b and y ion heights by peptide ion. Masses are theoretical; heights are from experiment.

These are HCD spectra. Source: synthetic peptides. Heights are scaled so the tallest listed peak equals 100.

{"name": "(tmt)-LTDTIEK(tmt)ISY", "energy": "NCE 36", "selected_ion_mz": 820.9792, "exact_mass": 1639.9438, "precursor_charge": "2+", "mz": [343.254, 444.302, 559.329, 630.384, 660.377, 686.926, 730.442, 739.455, 773.461, 868.498, 902.503, 981.582, 1082.630, 1197.656, 1298.704], "intensity": [48, 17, 100, 84, 39, 51, 30, 91, 35, 32, 61, 13, 59, 19, 42], "assignment": ["b1", "b2", "b3", "b7^2+", "b4", "b8^2+", "b9^2+", "y4", "b5", "y5", "b6", "y6", "y7", "y8", "y9"]}

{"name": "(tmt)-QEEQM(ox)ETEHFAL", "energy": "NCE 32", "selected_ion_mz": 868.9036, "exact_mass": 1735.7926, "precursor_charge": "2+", "mz": [203.139, 350.207, 358.229, 487.266, 616.309, 625.772, 694.304, 717.357, 744.373, 767.838, 803.356, 846.399, 891.408, 1020.451, 1121.493, 1250.541], "intensity": [3, 5, 12, 38, 21, 3, 100, 5, 21, 38, 28, 2, 7, 8, 7, 26], "assignment": ["y2", "y3", "b1", "y4", "y5", "y10^2+", "b9^2+", "y6", "b4", "b10^2+", "b11^2+", "y7", "b5", "b6", "y9", "b8"]}

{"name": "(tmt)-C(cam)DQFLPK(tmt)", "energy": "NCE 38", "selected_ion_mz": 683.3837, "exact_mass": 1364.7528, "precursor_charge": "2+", "mz": [376.276, 390.201, 473.328, 505.228, 586.413, 633.286, 733.481, 780.355, 861.540, 893.439, 976.567], "intensity": [15, 13, 100, 40, 13, 26, 5, 38, 5, 30, 3], "assignment": ["y1", "b1", "y2", "b2", "y3", "b3", "y4", "b4", "y5", "b5", "y6"]}

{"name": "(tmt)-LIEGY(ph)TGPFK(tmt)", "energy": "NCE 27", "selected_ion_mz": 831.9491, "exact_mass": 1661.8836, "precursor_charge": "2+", "mz": [343.254, 376.276, 456.338, 523.344, 585.381, 620.397, 642.402, 660.826, 677.418, 778.466, 885.432, 986.480, 1021.496, 1043.501, 1078.517, 1207.560, 1287.622, 1320.644], "intensity": [99, 73, 100, 4, 85, 35, 10, 6, 29, 26, 17, 11, 4, 17, 39, 15, 17, 25], "assignment": ["b1", "y1", "b2", "y2", "b3", "y3", "b4", "y9^2+", "y4", "y5", "b5", "b6", "y6", "b7", "y7", "y8", "b9", "y9"]}

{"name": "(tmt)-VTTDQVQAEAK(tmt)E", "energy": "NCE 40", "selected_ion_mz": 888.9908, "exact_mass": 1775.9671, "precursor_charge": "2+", "mz": [329.239, 430.286, 505.318, 531.334, 576.355, 646.361, 705.398, 774.419, 776.435, 815.464, 873.488, 904.494, 1001.547, 1003.562, 1072.584, 1131.621, 1246.648], "intensity": [53, 24, 24, 13, 32, 100, 14, 23, 21, 7, 12, 15, 5, 11, 7, 22, 8], "assignment": ["b1", "b2", "y2", "b3", "y3", "b4", "y4", "b5", "y5", "b11^2+", "b6", "y6", "b7", "y7", "b8", "y8", "y9"]}

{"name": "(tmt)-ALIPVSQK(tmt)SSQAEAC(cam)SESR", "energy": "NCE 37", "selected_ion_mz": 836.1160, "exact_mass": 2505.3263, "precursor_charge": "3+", "mz": [175.119, 262.151, 301.207, 391.194, 414.291, 478.226, 527.375, 624.428, 638.256, 648.426, 691.942, 709.293, 723.497, 735.458, 784.880, 799.488, 810.529, 835.006, 838.336, 848.910, 892.426, 899.527, 909.373, 935.046, 938.587, 941.960, 990.486, 1015.061, 1037.432, 1047.028, 1058.577, 1103.570, 1123.099, 1124.464, 1166.615, 1211.496], "intensity": [14, 36, 48, 2, 100, 5, 95, 3, 3, 12, 9, 18, 5, 7, 3, 8, 3, 7, 5, 4, 12, 10, 6, 5, 1, 2, 64, 1, 4, 9, 2, 8, 4, 5, 3, 8], "assignment": ["y1", "y2", "b1", "y3", "b2", "y4", "b3", "b4", "y5", "b8^2+", "b9^2+", "y6", "b5", "b10^2+", "y12^2+", "b11^2+", "b6", "b12^2+", "y7", "y13^2+", "y14^2+", "b13^2+", "y8", "b14^2+", "b7", "y15^2+", "y16^2+", "b15^2+", "y9", "y17^2+", "b16^2+", "y18^2+", "b17^2+", "y10", "b18^2+", "y11"]}

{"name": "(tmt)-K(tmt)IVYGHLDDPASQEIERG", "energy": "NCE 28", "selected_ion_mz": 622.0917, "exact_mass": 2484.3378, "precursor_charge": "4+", "mz": [361.183, 386.246, 409.704, 423.941, 462.283, 474.267, 493.749, 500.626, 510.336, 532.977, 556.656, 578.866, 585.666, 603.310, 628.352, 635.408, 671.367, 692.921, 731.368, 750.435, 818.400, 834.480, 889.437, 986.490, 1101.517, 1216.544], "intensity": [2, 10, 2, 5, 27, 10, 22, 100, 7, 20, 22, 20, 7, 15, 5, 2, 7, 7, 10, 32, 20, 5, 5, 22, 5, 2], "assignment": ["y3", "b6^3+", "y7^2+", "b7^3+", "b8^3+", "y4", "y9^2+", "b9^3+", "b5^2+", "b10^3+", "b11^3+", "b6^2+", "b12^3+", "y5", "b13^3+", "b7^2+", "b14^3+", "b8^2+", "y6", "b9^2+", "y7", "b11^2+", "y8", "y9", "y10", "y11"]}

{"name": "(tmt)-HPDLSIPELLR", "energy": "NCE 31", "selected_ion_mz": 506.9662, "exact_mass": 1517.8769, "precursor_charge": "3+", "mz": [175.119, 288.203, 290.158, 314.195, 346.700, 367.229, 390.216, 401.287, 530.330, 579.309, 627.382, 692.393, 740.466, 779.425, 827.499, 892.509, 940.583, 1055.609], "intensity": [5, 1, 33, 33, 15, 27, 25, 9, 10, 11, 100, 5, 6, 24, 11, 5, 4, 2], "assignment": ["y1", "y2", "b3^2+", "y5^2+", "b4^2+", "b1", "b5^2+", "y3", "y4", "b3", "y5", "b4", "y6", "b5", "y7", "b6", "y8", "y9"]}

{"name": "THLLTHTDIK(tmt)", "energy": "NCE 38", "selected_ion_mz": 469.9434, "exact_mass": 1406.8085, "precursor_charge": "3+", "mz": [239.114, 352.198, 376.276, 421.750, 465.282, 472.274, 489.360, 528.816, 566.330, 585.358, 604.387, 705.434, 842.493, 943.541], "intensity": [100, 26, 62, 15, 8, 8, 60, 4, 6, 4, 39, 39, 5, 2], "assignment": ["b2", "b3", "y1", "y5^2+", "b4", "y6^2+", "y2", "y7^2+", "b5", "y8^2+", "y3", "y4", "y5", "y6"]}

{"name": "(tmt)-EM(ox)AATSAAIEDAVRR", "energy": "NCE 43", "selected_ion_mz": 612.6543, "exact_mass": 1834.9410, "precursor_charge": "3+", "mz": [175.119, 251.166, 308.680, 331.220, 359.213, 373.201, 429.743, 430.288, 465.262, 500.780, 501.326, 506.248, 544.296, 577.285, 594.820, 616.353, 630.339, 648.322, 665.857, 745.395, 749.370, 836.402, 858.479, 907.439, 929.516, 978.476, 1000.553], "intensity": [100, 66, 16, 48, 28, 7, 9, 2, 9, 12, 20, 15, 15, 27, 4, 10, 7, 14, 13, 10, 6, 6, 4, 4, 5, 3, 3], "assignment": ["y1", "y4^2+", "y5^2+", "y2", "b1", "y6^2+", "y7^2+", "y3", "y8^2+", "y9^2+", "y4", "b2", "y10^2+", "b3", "y11^2+", "y5", "y12^2+", "b4", "y13^2+", "y6", "b5", "b6", "y7", "b7", "y8", "b8", "y9"]}